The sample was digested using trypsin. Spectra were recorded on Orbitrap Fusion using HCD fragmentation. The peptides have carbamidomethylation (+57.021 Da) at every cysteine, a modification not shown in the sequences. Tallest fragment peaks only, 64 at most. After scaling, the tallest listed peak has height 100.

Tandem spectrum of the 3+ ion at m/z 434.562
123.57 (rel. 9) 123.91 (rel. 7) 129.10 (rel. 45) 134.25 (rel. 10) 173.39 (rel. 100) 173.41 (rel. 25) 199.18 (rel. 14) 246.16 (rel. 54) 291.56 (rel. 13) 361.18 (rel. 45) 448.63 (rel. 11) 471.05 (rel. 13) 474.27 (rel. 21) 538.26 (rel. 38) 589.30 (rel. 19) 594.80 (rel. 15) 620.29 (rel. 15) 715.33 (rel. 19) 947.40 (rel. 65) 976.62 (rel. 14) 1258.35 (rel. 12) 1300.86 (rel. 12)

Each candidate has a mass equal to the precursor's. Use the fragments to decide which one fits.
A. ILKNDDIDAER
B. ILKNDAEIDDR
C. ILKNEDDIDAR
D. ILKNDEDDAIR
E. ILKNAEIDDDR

Answer: C

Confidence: very strong
Marked peaks: y2 = 246.16 | y3 = 361.18 | y4 = 474.27 | y5 = 589.30 | y8 = 947.40 | y9^2+ = 538.26 | y10^2+ = 594.80 | a2 = 199.18